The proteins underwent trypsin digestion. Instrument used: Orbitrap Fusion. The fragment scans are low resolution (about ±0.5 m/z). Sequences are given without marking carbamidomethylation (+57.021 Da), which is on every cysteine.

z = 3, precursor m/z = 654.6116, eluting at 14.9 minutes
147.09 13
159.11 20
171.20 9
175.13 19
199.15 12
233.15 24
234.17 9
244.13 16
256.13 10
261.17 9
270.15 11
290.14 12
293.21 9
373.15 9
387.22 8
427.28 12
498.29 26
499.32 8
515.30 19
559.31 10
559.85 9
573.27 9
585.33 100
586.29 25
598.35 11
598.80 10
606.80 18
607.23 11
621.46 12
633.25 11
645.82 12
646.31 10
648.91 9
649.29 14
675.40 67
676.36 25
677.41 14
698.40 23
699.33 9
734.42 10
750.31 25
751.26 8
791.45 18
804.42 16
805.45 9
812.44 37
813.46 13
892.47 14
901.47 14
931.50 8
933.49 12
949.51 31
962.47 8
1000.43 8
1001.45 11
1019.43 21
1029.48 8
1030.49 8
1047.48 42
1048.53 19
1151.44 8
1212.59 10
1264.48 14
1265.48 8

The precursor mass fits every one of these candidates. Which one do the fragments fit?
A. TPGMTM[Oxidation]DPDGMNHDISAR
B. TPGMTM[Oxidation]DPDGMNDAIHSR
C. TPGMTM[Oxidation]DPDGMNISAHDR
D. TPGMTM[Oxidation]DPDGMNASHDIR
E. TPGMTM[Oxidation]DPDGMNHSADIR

C, i.e. TPGMTM[Oxidation]DPDGMNISAHDR. Counting the matched b and y ions gives 13 for A, 13 for B, 18 for C, 14 for D and 13 for E.

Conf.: 0.85
Alternative assignments: TPGM[Oxidation]TMDPDGMNISAHDR 0.15
What each peak is under the best match: 171.20 = a2, 175.13 = y1, 199.15 = b2, 256.13 = b3, 290.14 = y2, 293.21 = y5++, 387.22 = b4, 427.28 = y3, 498.29 = y4, 499.32 = y4 iso1, 585.33 = y5, 586.29 = y5 iso1, 606.80 = y11++, 648.91 = p-H2O+++, 698.40 = y6, 699.33 = y6 iso1, 750.31 = b7, 751.26 = b7 iso1, 812.44 = y7, 813.46 = y7 iso1, 962.47 = b9, 1000.43 = y9, 1001.45 = b10-H2O, 1019.43 = b10, 1212.59 = y11, 1264.48 = b12, 1265.48 = b12 iso1